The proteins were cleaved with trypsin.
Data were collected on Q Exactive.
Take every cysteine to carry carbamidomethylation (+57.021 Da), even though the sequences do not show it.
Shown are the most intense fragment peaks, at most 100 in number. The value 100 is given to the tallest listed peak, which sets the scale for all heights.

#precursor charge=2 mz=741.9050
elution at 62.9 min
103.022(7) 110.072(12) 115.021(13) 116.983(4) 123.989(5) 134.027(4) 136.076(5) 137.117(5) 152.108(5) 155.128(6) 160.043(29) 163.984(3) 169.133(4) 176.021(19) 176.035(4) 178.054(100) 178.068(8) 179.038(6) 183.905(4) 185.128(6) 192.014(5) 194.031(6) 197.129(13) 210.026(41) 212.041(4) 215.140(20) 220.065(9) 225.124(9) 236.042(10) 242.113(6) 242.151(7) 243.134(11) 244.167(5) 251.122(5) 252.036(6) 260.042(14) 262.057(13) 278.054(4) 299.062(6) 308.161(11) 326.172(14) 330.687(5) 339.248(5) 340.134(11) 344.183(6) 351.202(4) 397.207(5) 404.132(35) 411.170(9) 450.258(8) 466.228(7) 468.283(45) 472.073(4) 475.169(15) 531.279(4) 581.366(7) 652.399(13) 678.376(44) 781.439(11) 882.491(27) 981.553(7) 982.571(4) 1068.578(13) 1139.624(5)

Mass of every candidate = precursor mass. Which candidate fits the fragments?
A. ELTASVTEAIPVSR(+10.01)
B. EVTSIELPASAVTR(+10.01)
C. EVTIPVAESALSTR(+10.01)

A, namely ELTASVTEAIPVSR(+10.01). In terms of matched b and y ions, the counts are 11 for A, 1 for B and 1 for C.

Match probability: 0.99
Marked peaks:
- 185.128: y1
- 215.140: a2
- 225.124: b2-H2O
- 243.134: b2
- 326.172: b3-H2O
- 344.183: b3
- 397.207: b4-H2O
- 468.283: y4
- 581.366: y5
- 652.399: y6
- 781.439: y7
- 882.491: y8
- 981.553: y9
- 1068.578: y10
- 1139.624: y11